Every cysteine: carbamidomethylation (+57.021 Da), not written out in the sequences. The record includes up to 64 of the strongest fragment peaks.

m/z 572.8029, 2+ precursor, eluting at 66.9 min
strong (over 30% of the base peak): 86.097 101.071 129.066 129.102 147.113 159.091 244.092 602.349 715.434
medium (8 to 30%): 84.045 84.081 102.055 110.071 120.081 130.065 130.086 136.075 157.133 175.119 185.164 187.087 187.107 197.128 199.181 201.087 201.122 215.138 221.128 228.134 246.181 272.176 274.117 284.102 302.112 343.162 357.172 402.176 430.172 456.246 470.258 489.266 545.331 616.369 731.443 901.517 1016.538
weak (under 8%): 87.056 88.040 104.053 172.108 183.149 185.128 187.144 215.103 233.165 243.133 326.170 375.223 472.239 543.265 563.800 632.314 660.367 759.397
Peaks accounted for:
| m/z | ion |
|---|---|
| 147.113 | y1 |
| 246.181 | y2 |
| 375.223 | y3 |
| 489.266 | y4 |
| 602.349 | y5 |
| 715.434 | y6 |
| 901.517 | y7 |
| 1016.538 | y8 |
| 129.066 | b2 |
| 244.092 | b3 |
| 430.172 | b4 |
| 129.102 | y1-H2O |
| 130.086 | y1-NH3 |
| 472.239 | y4-NH3 |
| 101.071 | a2 |
| 402.176 | a4 |
| 563.800 | p-H2O²⁺ |
| 228.134 | internal IN |
| 274.117 | internal DW-CO |
| 302.112 | internal DW |
| 343.162 | internal NEV |
| 456.246 | internal INEV |
| 470.258 | internal IINE |
| 84.045 | Imm-E-H2O |
| 84.081 | Imm-K-NH3 |
| 86.097 | Imm-L/I |
| 87.056 | Imm-N |
| 88.040 | Imm-D |
| 102.055 | Imm-E |
| 159.091 | Imm-W |
Sequences that fit:
* GADWIINEVK (confidence 99%)
PTMs: none | Theoretical neutral mass: 1143.5924 Da | Mass error: -1.0 ppm | Matched intensity: 69% | Bond coverage: 8 of 9 | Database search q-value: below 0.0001 | Source protein: NADH dehydrogenase [ubiquinone] flavoprotein 1, mitochondrial (100122492, A0A7M6UM57) | Location: 82-91 | Observed mass: 1143.591 Da

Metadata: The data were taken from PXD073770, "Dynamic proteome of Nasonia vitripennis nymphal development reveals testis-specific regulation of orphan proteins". Species: Nasonia vitripennis. Digestion protease: trypsin. These spectra were measured on Q Exactive HF.